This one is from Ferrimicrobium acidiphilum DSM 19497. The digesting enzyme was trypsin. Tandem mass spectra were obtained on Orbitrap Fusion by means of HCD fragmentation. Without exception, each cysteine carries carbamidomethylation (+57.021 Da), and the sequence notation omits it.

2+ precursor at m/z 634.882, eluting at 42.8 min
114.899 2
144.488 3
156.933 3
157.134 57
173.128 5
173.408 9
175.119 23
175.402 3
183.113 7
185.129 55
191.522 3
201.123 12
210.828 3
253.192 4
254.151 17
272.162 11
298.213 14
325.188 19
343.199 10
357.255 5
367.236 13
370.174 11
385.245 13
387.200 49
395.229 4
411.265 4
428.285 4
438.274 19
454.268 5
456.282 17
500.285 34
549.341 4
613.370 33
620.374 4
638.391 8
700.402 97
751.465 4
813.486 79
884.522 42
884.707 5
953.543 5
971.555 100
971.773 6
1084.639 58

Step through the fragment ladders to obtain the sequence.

Neutral mass 1267.749 Da (precursor m/z 634.882, 2+).

We read the y series from the C-terminus, starting from water plus a proton (19.018):
y1 175.119: +156.101 = R
y3 387.200: +212.081 = a gap that fits D + P (order open)
y4 500.285: +113.085 = L/I
y5 613.370: +113.085 = L/I
y6 700.402: +87.032 = S
y7 813.486: +113.084 = L/I
y8 884.522: +71.036 = A
y9 971.555: +87.033 = S
y10 1084.639: +113.084 = L/I
MH+ exceeds the last y ion by 184.12, corresponding to a gap that fits A + L/I (order open)

We read the b series from the N-terminus, starting from a proton (1.007):
b2 185.129: +184.122 = a gap that fits A + L/I (order open)
b3 298.213: +113.084 = L/I
b4 385.245: +87.032 = S
b5 456.282: +71.037 = A

Combined: [184.122 Da]LSALSLL[212.081 Da]R. These steps give only the mass of each gap. Mass does not tell L from I, so L stands for either.

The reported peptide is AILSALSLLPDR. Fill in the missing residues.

The gap of 184.122 is AI, calculated 184.121.
The gap of 212.081 is PD, calculated 212.080.
Peptide mass: 1267.750 Da (calculated).

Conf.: very high, 99%
Ion assignments:
- y1 +R, 175.119
- y3 +PD, 387.200
- y4 +L, 500.285
- y5 +L, 613.370
- y6 +S, 700.402
- y7 +L, 813.486
- y8 +A, 884.522
- y9 +S, 971.555
- y10 +L, 1084.639
- b2 +AI, 185.129
- b3 +L, 298.213
- b4 +S, 385.245
- b5 +A, 456.282
- y3-NH3, 370.174
- y9-H2O, 953.543
- b4-H2O, 367.236
- b5-H2O, 438.274
- b7-H2O, 638.391
- a2, 157.134
- a5, 428.285
- internal LS-CO, 173.128
- internal LS-H2O, 183.113
- internal LS, 201.123
- internal LSA-H2O, 254.151
- internal LSA, 272.162